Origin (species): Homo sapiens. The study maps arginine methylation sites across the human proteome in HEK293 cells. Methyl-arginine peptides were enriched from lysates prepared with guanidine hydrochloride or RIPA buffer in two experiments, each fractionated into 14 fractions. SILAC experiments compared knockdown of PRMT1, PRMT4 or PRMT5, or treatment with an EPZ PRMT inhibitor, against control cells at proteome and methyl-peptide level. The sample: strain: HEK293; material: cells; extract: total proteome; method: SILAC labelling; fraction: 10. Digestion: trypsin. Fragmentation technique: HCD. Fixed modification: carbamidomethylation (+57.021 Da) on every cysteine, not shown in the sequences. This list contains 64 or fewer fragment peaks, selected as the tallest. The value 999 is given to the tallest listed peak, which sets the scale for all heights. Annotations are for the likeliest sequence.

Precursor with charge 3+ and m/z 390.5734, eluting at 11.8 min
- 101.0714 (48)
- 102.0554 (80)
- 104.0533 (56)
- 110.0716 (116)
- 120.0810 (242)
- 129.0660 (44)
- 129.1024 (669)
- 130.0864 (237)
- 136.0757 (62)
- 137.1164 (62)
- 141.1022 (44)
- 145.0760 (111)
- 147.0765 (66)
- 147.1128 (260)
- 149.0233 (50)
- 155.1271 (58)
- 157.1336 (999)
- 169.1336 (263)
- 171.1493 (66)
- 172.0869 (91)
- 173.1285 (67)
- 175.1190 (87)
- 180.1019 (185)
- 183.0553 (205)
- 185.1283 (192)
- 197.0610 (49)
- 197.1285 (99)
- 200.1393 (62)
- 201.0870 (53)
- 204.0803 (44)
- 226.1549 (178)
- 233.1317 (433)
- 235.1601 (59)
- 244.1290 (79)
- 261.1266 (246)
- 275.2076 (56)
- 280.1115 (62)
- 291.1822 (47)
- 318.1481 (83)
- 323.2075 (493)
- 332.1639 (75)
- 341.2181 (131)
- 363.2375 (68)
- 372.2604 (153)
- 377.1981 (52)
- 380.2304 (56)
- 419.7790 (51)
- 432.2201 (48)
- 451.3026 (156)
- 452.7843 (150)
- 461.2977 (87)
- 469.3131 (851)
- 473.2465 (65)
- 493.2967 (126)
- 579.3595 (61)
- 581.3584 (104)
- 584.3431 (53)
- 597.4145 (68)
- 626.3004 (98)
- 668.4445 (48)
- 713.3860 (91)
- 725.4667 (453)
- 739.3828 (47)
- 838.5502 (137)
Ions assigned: 147.1128 y1, 275.2076 y2, 372.2604 y3, 469.3131 y4, 235.1601 y4^2, 668.4445 y6, 725.4667 y7, 363.2375 y7^2, 838.5502 y8, 419.7790 y8^2, 493.2967 y9^2, 185.1283 b2, 332.1639 b3, 129.1024 y1-H2O, 130.0864 y1-NH3, 451.3026 y4-H2O, 461.2977 y9-CH4SO^2, 157.1336 a2, 101.0714 internal GA-CO, 129.0660 internal GA, 200.1393 internal AK, 226.1549 internal KP, 233.1317 internal IM[Oxidation]-CO, 261.1266 internal IM[Oxidation], 318.1481 internal M[Oxidation]LG, 323.2075 internal KPP, 104.0533 immonium M
Call: AIM[Oxidation]LGAKPPKK (confident)
Elemental formula: C53H96N14O13S
Precursor mass error: -1.6 ppm
Backbone bonds with an ion: 8 of 10
Precursor neutral mass: 1168.698 Da